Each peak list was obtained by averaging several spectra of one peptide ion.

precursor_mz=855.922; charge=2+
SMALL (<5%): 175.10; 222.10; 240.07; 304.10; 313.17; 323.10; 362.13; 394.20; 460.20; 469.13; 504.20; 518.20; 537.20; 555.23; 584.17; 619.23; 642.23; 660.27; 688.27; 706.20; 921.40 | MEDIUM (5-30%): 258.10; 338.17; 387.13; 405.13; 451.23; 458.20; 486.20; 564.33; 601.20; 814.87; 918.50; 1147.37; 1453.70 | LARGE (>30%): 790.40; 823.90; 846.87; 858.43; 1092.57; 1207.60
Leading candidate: EQM[+15.9949]VDSSKPELLYR [confident, 99%]
Backbone bonds with an ion: 11 of 13
Taxon: Rattus norvegicus
Ion assignments:
175.10 y1
240.07 b2-18
258.10 b2
338.17 y2
387.13 b3-18
405.13 b3
451.23 y3
486.20 b4-18
504.20 b4
564.33 y4
601.20 b5-18
619.23 b5
688.27 b6-18
706.20 b6
790.40 y6
846.87 precursor-18(2+)
918.50 y7
921.40 b8
1092.57 y9
1147.37 b10
1207.60 y10
1453.70 y12

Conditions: Source organism: Rattus norvegicus. MS2 fragmentation method: CID. Low-resolution MS/MS; allow 0.5 m/z on fragment masses.